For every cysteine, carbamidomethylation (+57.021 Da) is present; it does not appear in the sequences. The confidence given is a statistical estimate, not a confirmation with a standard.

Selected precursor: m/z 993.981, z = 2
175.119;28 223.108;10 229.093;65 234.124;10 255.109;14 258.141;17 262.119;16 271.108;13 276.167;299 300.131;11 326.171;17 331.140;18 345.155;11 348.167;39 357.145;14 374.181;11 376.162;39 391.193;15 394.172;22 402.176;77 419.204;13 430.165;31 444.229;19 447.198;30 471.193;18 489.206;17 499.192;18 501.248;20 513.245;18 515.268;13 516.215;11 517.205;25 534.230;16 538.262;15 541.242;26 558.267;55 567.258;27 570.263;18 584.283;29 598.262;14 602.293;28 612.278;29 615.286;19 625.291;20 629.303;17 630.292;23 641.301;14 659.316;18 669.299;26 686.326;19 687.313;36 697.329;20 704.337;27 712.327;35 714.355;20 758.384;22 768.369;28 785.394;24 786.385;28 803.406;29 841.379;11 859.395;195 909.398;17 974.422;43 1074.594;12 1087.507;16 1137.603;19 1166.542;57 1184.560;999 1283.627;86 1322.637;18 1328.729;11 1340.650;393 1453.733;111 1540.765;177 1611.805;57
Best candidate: GGNFASLGVPLDFSSFDTR
Estimated confidence: near certain, 99%
Modified residues: none; Chemical formula: C89H131N23O29; Monoisotopic mass: 1985.9483 Da; Bond coverage: 16 of 18; Neutral mass: 1985.947 Da
Ion assignments:
175.119,y1
229.093,b3
234.124,int. NF-CO
262.119,int. NF
276.167,y2
326.171,int. PLD
348.167,a4
376.162,b4
391.193,y3
419.204,a5
447.198,b5
516.215,b6-H2O
517.205,b6-NH3
534.230,b6
538.262,y4
625.291,y5
629.303,b7-H2O
630.292,b7-NH3
686.326,b8-H2O
687.313,b8-NH3
704.337,b8
712.327,y6
785.394,b9-H2O
786.385,b9-NH3
803.406,b9
841.379,y7-H2O
859.395,y7
974.422,y8
1087.507,y9
1166.542,y10-H2O
1184.560,y10
1283.627,y11
1322.637,y12-H2O
1340.650,y12
1453.733,y13
1540.765,y14
1611.805,y15

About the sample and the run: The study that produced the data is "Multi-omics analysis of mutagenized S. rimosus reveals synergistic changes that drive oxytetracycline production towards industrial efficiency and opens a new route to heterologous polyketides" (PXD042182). The specimen is from Streptomyces rimosus subsp. rimosus. Experimental condition: material: cells. Proteins were cut into peptides with trypsin. The measurements were made on Q Exactive HF. The software merged each recognised isotope cluster into one peak at charge 1.